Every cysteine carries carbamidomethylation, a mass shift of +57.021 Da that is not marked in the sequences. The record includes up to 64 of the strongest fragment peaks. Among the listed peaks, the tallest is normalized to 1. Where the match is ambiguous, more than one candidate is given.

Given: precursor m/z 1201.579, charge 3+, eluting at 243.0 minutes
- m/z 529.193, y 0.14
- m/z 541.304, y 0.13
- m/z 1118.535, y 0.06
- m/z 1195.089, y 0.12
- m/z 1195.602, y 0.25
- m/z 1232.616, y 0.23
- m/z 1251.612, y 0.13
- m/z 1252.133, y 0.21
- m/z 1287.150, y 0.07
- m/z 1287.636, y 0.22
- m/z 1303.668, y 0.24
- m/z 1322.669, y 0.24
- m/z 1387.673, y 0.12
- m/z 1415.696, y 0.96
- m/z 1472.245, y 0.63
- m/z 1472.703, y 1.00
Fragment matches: 529.19: b4 | 541.30: y5 | 1195.09: y21++ | 1232.62: y11 | 1251.61: y22++ | 1287.15: y23++ | 1303.67: y12 | 1322.67: y24++ | 1415.70: y26++ | 1472.25: y27++
Hits:
#1 YSYDMLGEAALTEHDAQKYLASYEQAIHSIGK | fairly confident
Modifications: none
Calculated monoisotopic mass: 3601.7035 Da
Intensity explained: 61%
Cleavages seen: 10 of 31
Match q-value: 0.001
From protein: Bifunctional protein PutA (putA, Q88D80)

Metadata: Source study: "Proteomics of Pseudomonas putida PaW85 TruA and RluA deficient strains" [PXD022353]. Organism: Pseudomonas putida KT2440. Experimental condition: strain: PaW85 (KT2440 isogenic); material: whole cells; genotype: truA deletion; medium: M9 glucose + casamino acids; time: mid-log phase. Digestion was done with trypsin. Instrument: LTQ Orbitrap XL.